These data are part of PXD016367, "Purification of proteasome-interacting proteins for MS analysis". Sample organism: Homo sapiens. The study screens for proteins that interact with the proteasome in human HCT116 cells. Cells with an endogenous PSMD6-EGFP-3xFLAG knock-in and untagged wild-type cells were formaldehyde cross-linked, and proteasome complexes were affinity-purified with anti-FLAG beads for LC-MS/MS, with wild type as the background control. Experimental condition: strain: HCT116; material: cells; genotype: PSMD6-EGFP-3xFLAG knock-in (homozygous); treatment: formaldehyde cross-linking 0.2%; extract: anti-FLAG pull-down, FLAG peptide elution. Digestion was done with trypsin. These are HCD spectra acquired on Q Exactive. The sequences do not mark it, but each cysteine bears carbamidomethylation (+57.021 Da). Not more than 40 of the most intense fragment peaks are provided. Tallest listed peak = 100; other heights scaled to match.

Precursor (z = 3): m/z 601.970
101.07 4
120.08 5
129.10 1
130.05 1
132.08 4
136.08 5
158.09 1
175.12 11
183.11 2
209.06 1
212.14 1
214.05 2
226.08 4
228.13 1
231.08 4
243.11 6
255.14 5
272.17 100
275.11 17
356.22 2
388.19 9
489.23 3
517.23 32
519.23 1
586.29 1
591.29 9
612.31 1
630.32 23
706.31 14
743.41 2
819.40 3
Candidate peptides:
- (+26)-TM(ox)LELINQLDGFDPR [probable, 90%]
Intensity explained: 89% | Protein match: 26S proteasome regulatory subunit 7 (PSMC2, P35998) | Residues: 298-312 | Protein's organism: Homo sapiens | Order not shown by the fragments: T1-M2, N7-Q8, G11-D13
Peak identities: 101.07 Imm-Q, 120.08 Imm-F, 158.09 y1-NH3, 175.12 y1, 228.13 IN internal, 243.11 NQ internal, 255.14 y2-NH3, 272.17 y2, 275.11 b2, 356.22 LEL internal, 388.19 b3, 517.23 b4, 591.29 y5, 612.31 b5-H2O, 630.32 b5, 706.31 y6, 743.41 b6, 819.40 y7